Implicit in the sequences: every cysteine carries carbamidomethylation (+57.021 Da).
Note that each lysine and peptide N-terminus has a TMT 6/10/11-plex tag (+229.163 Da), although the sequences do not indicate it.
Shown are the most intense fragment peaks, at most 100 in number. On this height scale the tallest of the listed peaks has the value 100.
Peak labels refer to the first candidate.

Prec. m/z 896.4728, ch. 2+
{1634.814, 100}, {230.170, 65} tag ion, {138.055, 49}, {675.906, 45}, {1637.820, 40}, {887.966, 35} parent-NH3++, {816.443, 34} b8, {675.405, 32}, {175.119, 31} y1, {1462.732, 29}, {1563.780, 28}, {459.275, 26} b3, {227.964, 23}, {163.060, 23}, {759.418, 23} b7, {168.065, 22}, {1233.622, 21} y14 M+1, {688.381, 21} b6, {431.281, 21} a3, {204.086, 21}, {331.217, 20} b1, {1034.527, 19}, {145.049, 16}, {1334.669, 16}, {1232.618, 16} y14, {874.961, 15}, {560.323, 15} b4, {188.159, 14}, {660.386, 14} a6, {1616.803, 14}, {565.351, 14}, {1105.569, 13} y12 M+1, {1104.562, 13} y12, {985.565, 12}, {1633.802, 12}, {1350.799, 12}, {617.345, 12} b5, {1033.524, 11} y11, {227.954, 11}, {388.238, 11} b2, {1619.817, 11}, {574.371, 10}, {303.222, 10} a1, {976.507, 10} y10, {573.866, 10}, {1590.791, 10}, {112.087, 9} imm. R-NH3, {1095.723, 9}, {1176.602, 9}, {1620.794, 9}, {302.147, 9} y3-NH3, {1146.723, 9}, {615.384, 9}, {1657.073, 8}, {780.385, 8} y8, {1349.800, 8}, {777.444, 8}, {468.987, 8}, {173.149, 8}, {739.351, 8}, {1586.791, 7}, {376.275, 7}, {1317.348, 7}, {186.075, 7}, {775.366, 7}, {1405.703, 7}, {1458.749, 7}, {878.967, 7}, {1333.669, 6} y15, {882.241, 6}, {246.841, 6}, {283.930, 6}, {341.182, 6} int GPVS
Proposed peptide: TGATGAAGPVSSSSIGSR
Estimated probability: 99%
Mass error: -0.8 ppm; Bonds covered: 10 of 17; Stretches of unproven order: P9-V10, S11-S17

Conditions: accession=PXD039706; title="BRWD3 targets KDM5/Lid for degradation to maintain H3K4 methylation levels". Species sampled: Drosophila melanogaster. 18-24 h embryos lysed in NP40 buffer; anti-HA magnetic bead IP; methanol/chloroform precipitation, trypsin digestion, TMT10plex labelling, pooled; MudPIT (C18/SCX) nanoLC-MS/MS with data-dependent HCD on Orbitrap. The proteins were cleaved with trypsin. The instrument was Orbitrap Fusion, and the fragmentation method was HCD.